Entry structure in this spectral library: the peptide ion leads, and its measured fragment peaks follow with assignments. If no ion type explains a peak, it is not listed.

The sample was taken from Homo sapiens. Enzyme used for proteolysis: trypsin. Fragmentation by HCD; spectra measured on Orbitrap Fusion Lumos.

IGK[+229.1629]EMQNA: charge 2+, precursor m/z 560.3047
187.071	18	y2-NH3
204.098	19	y2
230.170	100	cleaved tag
314.146	20	y3-H2O
528.374	48	b3
544.332	88	internal-GK[+229.1629]E
629.420	31	a4
639.407	17	b4-H2O
657.417	90	b4
675.373	45	internal-GK[+229.1629]EM
760.463	36	a5
788.458	49	b5
916.518	26	b6
989.496	18	y7-NH3
1006.526	14	y7
P(correct): 98%

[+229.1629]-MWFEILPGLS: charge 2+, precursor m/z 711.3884
120.081	5	F immonium
155.081	30	internal-PG
201.123	2	y2-H2O
219.134	6	y2
230.170	7	cleaved tag
258.145	3	y3-H2O
268.165	23	internal-LPG
333.216	4	a1
355.198	4	y4-H2O
361.211	13	b1
373.208	29	y4
486.291	2	y5
547.291	12	b2
599.366	2	y6
666.367	4	a3
694.357	17	b3
795.403	11	a4
823.398	100	b4
908.490	11	a5
936.482	64	b5
1021.572	5	a6
1049.564	28	b6
1203.644	3	b8
P(correct): 99%

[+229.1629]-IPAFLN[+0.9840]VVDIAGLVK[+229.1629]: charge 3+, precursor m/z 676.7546
120.080	63	F immonium
201.124	14	internal-LN[+0.9840]-CO
229.119	14	internal-LN[+0.9840]
230.170	62	cleaved tag
343.254	44	b1
376.276	100	y1
475.344	94	y2
511.345	23	b3
588.428	26	y3
645.449	90	y4
658.413	72	b4
716.485	62	y5
771.496	67	b5
886.522	62	b6
944.598	17	y7
985.589	33	b7
1199.688	47	b9
P(correct): 99%